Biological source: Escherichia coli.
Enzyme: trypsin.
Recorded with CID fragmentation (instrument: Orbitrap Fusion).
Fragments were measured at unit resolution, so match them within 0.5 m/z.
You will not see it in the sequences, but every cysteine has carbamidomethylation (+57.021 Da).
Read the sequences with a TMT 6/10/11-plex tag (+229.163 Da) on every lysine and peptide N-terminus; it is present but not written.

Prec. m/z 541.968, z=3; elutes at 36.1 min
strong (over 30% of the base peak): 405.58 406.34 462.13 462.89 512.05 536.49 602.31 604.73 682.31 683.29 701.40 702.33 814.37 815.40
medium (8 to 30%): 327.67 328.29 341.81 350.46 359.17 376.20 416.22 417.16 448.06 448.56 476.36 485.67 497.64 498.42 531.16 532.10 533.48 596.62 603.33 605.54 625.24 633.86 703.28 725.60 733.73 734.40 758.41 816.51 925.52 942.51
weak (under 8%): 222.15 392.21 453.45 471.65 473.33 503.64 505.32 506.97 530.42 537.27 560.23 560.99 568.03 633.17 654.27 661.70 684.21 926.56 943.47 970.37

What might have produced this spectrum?
EWHQLVADLQR
Probability: 99%

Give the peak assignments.
b3²⁺ (341.81); b1 (359.17); b4²⁺ (405.58); y3 (416.22); y3 M+1 (417.16); b5²⁺ (462.13); y8²⁺ (471.65); b6²⁺ (512.05); y4 (531.16); y5 (602.31); y5 M+1 (603.33); b8²⁺ (604.73); y10²⁺ (633.17); a3 (654.27); b3 (682.31); y6 (701.40); y6 M+1 (702.33); b10²⁺ (725.60); y7 (814.37); y8-NH3 (925.52); y8-NH3 M+1 (926.56); y8 (942.51); y8 M+1 (943.47)